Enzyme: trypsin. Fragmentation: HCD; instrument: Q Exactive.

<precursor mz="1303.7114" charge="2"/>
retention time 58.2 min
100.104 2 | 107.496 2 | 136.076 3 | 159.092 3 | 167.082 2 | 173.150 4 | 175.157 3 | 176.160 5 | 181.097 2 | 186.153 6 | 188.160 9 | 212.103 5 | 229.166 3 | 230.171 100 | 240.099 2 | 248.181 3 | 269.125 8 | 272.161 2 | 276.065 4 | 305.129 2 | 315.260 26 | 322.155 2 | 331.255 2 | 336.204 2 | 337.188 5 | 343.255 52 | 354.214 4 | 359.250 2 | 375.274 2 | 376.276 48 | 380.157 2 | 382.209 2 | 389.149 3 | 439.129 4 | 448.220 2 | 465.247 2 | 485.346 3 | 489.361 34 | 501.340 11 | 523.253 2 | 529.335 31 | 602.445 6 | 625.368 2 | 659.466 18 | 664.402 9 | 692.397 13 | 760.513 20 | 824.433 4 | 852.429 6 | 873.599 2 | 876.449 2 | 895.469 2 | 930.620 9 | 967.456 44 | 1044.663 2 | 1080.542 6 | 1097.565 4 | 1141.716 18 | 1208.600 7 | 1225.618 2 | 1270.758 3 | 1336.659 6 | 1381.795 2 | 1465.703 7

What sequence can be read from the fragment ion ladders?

A precursor at m/z 1303.7114 with charge 2+ means a neutral mass of 2605.408 Da.

y series, read from the C-terminus, beginning at water plus a proton (19.018):
y1 376.276: +357.258 = K(+229.16)
y2 489.361: +113.085 = L/I
y3 602.445: +113.084 = L/I
y4 659.466: +57.021 = G
y5 760.513: +101.047 = T
y6 873.599: +113.086 = L/I
y7 930.620: +57.021 = G
y8 1044.663: +114.043 = N
y9 1141.716: +97.053 = P
y10 1270.758: +129.042 = E
Remaining mass between the last y ion and MH+: 1335.66 = residues left unassigned

b series, reading in from the N-terminus, initial value a proton (1.007):
b1 343.255: +342.248 = L/I with the terminal +229.16
b2 529.335: +186.080 = W
b3 692.397: +163.062 = Y
b4 852.429: +160.032 = C(+57.02)
b5 967.456: +115.027 = D
b6 1080.542: +113.086 = L/I
b7 1208.600: +128.058 = Q
b8 1336.659: +128.059 = Q
b9 1465.703: +129.044 = E

Match: [TMT6plex]-LWYC[Carbamidomethyl]DLQQEPNGITGILK[TMT6plex], calculated mass 2605.398 Da. The mass differences alone cannot distinguish L from I.

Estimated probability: 0.99
Peak identities:
136.076 → imm. Y
159.092 → imm. W
212.103 → internal PN
230.171 → tag ion
269.125 → internal PNG
272.161 → internal GIT
276.065 → internal C[Carbamidomethyl]D
315.260 → a1
343.255 → b1
359.250 → y1-NH3
376.276 → y1
382.209 → internal PNGI
389.149 → internal C[Carbamidomethyl]DL
439.129 → internal YC[Carbamidomethyl]D
489.361 → y2
501.340 → a2
529.335 → b2
602.445 → y3
659.466 → y4
664.402 → a3
692.397 → b3
760.513 → y5
824.433 → a4
852.429 → b4
873.599 → y6
930.620 → y7
967.456 → b5
1044.663 → y8
1080.542 → b6
1141.716 → y9
1208.600 → b7
1270.758 → y10
1336.659 → b8
1381.795 → y11-NH3
1465.703 → b9